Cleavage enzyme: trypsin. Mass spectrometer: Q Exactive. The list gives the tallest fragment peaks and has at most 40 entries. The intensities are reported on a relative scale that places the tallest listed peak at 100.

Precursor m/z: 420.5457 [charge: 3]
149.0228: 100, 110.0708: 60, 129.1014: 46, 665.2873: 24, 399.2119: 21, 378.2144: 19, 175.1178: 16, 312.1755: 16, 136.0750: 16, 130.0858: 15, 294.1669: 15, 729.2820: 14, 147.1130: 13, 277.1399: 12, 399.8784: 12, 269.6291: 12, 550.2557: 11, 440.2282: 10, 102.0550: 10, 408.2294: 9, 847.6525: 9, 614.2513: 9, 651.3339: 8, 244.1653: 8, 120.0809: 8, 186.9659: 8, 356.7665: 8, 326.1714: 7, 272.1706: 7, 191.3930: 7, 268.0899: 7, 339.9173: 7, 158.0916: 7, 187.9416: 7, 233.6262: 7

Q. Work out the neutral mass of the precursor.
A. Using (m/z − 1.00728) × 3, the mass is 1258.615 Da.

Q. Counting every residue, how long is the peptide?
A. A total of 10 residues.

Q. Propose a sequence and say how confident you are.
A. HRPM(ox)LIDM(ox)SK (0.99)

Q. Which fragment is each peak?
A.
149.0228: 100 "n/a", 110.0708: 60 "imm. H", 129.1014: 46 "y1-H2O", 665.2873: 24 "n/a", 399.2119: 21 "precursor-CH4SO+++", 378.2144: 19 "n/a", 175.1178: 16 "n/a", 312.1755: 16 "n/a", 136.0750: 16 "n/a", 130.0858: 15 "y1-NH3", 294.1669: 15 "b2", 729.2820: 14 "n/a", 147.1130: 13 "y1", 277.1399: 12 "b2-NH3", 399.8784: 12 "n/a", 269.6291: 12 "b4++", 550.2557: 11 "n/a", 440.2282: 10 "b7++", 102.0550: 10 "n/a", 408.2294: 9 "n/a", 847.6525: 9 "n/a", 614.2513: 9 "n/a", 651.3339: 8 "b5", 244.1653: 8 "n/a", 120.0809: 8 "n/a", 186.9659: 8 "n/a", 356.7665: 8 "n/a", 326.1714: 7 "b5++", 272.1706: 7 "n/a", 191.3930: 7 "n/a", 268.0899: 7 "n/a", 339.9173: 7 "n/a", 158.0916: 7 "n/a", 187.9416: 7 "n/a", 233.6262: 7 "n/a"

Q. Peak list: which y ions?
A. y1.